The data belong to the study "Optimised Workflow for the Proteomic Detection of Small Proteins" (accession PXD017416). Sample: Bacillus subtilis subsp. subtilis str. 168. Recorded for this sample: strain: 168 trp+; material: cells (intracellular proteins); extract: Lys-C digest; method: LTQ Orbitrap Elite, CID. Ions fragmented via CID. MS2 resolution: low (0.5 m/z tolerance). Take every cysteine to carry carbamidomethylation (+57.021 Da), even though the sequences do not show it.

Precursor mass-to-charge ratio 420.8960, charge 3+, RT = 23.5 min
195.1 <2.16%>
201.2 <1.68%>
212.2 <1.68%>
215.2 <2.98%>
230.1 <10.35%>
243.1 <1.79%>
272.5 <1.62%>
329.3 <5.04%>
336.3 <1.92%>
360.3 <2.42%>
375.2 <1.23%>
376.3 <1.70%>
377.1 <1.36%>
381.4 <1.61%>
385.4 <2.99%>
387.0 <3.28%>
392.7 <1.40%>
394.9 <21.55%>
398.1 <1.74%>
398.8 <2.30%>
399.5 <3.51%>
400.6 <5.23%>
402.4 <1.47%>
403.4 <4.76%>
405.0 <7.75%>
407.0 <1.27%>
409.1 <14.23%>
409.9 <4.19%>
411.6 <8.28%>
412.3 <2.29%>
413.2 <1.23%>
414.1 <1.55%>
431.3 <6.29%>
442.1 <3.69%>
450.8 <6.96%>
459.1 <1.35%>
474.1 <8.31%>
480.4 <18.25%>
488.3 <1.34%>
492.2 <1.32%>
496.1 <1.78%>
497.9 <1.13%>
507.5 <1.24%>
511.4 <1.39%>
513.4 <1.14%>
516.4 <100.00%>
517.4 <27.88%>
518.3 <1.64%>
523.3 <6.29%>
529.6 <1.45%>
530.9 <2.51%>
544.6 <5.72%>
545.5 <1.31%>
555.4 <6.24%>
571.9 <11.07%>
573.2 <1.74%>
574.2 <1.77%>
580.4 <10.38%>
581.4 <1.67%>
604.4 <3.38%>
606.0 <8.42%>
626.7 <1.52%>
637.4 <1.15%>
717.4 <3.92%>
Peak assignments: y3+ (360.3), y4+ (431.3), y5+ (544.6), y6++ (329.3), y7++ (387.0), y8++ (450.8), y9++ (516.4), y10++ (580.4), b2+ (230.1), b5+ (604.4), b6+ (717.4), y5+ 13C (545.5)
Ranked matches: {"TQMQDIIAGRK": "99%"}
Elemental formula: C52H93N17O17S | Calculated monoisotopic mass: 1259.6656 Da | Observed mass: 1259.666 Da | Order not fixed by the main ion series: G9-K11